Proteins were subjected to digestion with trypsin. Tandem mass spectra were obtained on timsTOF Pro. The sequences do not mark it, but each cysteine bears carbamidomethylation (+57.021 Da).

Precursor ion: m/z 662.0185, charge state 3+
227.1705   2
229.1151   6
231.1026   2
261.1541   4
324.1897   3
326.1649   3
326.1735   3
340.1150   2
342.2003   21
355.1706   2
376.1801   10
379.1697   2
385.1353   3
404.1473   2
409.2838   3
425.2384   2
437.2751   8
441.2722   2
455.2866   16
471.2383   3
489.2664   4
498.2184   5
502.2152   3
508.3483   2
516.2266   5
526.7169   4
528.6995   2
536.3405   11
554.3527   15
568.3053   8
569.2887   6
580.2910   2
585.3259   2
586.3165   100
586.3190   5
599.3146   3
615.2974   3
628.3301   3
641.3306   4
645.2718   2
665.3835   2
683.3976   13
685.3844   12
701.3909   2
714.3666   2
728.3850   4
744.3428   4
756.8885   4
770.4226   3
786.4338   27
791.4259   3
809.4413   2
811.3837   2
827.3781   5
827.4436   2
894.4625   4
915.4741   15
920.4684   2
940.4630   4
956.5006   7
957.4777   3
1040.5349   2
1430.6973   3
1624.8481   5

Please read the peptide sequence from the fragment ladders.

Precursor neutral mass is 1983.034 Da (m/z 662.0185, charge state 3+).

Start at 19.018 (water plus a proton) and follow the y series from the C-terminus:
y2 261.1541: +242.1363 = a gap, perhaps E + L/I, or K + N
y3 376.1801: +115.0260 = D
y4 489.2664: +113.0863 = L/I
y5 586.3190: +97.0526 = P
y6 685.3844: +99.0654 = V
y7 786.4338: +101.0494 = T
y8 915.4741: +129.0403 = E
y 1430.6973: +515.2232 = a gap that this step does not resolve
Gap between the last y ion and the whole peptide (MH+): 553.34 = a gap that this step does not resolve

b series, N-terminal residue first, counted from a proton (1.007):
b2 229.1151: +228.1078 = a gap, perhaps D + L/I, or E + V, or M + P
b3 342.2003: +113.0852 = L/I
b4 455.2866: +113.0863 = L/I
b5 554.3527: +99.0661 = V
b6 683.3976: +129.0449 = E
b7 770.4226: +87.0250 = S
b8 827.4436: +57.0210 = G
b9 956.5006: +129.0570 = E

From b 956.5006, y 915.4741 and the neutral mass: 113.07 = L/I

Reading, N- to C-terminus: (228.1078 Da)LLVESGELETVPLD(242.1363 Da) (unresolved stretches are given as masses). L = Leu or Ile.

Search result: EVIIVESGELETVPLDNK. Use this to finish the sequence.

Gap 228.1078 -> EV (228.111)
Gap 242.1363 -> NK (242.138)
Calculated mass 1983.041 Da; observed 1983.034 Da.

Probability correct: 99%
Fragment matches:
y2 261.1541
y3 376.1801
y4 489.2664
y5 586.3190
y6 685.3844
y7 786.4338
y8 915.4741
y13 1430.6973
b2 229.1151
b3 342.2003
b4 455.2866
b5 554.3527
b6 683.3976
b7 770.4226
b8 827.4436
b9 956.5006
y5-H2O 568.3053
y5-NH3 569.2887
y15-H2O 1624.8481
b3-H2O 324.1897
b4-H2O 437.2751
b5-H2O 536.3405
b6-H2O 665.3835
b8-H2O 809.4413
internal VPLD 425.2384